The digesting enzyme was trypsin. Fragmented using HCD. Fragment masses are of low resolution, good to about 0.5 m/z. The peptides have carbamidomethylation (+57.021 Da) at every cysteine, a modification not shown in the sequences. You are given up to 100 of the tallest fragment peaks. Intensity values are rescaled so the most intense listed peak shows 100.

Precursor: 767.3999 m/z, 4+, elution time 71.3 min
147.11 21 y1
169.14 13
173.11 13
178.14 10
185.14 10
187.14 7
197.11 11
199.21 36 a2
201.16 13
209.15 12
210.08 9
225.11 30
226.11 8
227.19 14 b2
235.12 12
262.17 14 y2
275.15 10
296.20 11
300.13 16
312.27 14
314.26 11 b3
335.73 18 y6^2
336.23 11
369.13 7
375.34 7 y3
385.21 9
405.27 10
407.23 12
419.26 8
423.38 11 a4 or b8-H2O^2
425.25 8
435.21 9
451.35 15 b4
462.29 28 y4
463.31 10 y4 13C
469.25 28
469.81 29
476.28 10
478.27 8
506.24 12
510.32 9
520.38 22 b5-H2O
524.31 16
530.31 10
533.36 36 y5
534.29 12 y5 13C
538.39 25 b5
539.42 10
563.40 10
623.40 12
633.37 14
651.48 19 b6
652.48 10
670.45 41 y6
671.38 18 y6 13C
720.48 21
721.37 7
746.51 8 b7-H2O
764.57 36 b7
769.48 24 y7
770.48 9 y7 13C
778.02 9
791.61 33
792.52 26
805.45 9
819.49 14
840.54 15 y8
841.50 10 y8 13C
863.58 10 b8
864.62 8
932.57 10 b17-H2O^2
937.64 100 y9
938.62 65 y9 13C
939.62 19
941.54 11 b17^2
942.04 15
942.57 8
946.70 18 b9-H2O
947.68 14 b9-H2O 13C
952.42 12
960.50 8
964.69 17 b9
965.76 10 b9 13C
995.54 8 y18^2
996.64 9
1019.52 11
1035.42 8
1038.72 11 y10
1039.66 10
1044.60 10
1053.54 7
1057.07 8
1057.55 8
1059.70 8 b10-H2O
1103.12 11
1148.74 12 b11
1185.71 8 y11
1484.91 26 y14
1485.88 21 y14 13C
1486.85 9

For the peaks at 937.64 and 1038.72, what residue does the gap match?
The gap equals 101.08 and corresponds to threonine (T), which has a residue mass of 101.05.

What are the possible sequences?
{"LLSHSLLVTLACHHPSDFTPAVHASLDK": "99%"}

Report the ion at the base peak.
The peak at m/z 937.64 comes from y9, that is, the last 9 residues (PAVHASLDK), charge 1+.

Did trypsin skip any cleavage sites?
It has none.